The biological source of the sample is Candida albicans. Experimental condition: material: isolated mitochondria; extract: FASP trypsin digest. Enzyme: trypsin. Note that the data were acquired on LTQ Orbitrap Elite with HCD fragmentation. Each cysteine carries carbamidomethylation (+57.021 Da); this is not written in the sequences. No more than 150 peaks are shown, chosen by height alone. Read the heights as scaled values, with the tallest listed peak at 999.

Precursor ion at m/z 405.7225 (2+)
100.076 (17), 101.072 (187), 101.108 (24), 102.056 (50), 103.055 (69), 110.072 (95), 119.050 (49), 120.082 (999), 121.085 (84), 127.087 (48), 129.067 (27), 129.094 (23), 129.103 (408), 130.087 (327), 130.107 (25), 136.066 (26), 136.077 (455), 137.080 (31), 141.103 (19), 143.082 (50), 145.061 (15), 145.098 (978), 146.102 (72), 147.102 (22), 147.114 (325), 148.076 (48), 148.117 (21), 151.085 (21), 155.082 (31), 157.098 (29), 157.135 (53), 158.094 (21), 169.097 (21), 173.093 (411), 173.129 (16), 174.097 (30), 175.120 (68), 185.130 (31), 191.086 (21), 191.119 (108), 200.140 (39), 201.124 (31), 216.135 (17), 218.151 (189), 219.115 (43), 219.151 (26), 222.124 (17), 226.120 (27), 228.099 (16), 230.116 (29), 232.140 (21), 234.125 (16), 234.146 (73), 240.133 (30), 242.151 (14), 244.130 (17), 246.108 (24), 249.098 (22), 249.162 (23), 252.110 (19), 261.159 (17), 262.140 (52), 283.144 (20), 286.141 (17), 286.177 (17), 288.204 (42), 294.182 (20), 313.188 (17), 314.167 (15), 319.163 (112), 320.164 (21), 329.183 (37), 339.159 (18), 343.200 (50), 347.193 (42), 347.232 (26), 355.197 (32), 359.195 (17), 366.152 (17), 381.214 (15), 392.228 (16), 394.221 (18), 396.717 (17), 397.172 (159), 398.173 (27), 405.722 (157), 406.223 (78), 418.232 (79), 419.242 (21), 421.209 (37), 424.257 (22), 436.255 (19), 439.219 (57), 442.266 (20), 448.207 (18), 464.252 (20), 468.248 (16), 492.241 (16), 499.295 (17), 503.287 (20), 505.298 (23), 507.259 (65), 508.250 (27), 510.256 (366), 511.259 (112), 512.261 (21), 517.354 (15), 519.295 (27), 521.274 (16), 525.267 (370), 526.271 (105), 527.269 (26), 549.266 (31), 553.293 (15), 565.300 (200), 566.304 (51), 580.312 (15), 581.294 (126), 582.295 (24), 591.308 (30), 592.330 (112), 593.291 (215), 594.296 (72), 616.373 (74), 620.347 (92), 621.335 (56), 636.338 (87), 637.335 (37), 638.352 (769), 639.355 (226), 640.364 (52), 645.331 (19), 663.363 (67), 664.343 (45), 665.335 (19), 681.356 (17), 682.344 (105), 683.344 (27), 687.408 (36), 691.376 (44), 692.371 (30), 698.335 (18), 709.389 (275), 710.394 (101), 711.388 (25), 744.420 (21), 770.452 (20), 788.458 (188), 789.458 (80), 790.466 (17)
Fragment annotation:
101.108	imm K
129.103	y1-H2O
130.087	y1-NH3
130.107	y1-H2O isotope
145.098	a2
146.102	a2 isotope
147.114	y1
148.117	y1 isotope
155.082	b2-H2O
157.098	GV internal
157.135	AL-CO internal
173.093	b2
174.097	b2 isotope
185.130	AL internal
200.140	y2-H2O
201.124	y2-NH3
218.151	y2
242.151	ALG internal
286.177	b3
343.200	b4
355.197	y7++
396.717	prec-H2O++
405.722	prec++
406.223	prec++ isotope
421.209	LGVE[+21.9819] internal
424.257	b5-H2O
442.266	b5
468.248	y4
507.259	y5-H2O
525.267	y5
526.271	y5 isotope
527.269	y5 2nd isotope
565.300	a6
566.304	a6 isotope
593.291	b6
594.296	b6 isotope
620.347	y6-H2O
638.352	y6
639.355	y6 isotope
640.364	y6 2nd isotope
691.376	y7-H2O
709.389	y7
710.394	y7 isotope
Best hit: TALGVEAK plus a sodium ion in place of a proton (+21.982 Da), site not determined
Posterior probability: 0.90
Protein match: Adenylate kinase (ADK1, Q5A4Q1); Residues: 76-83; Species: Candida albicans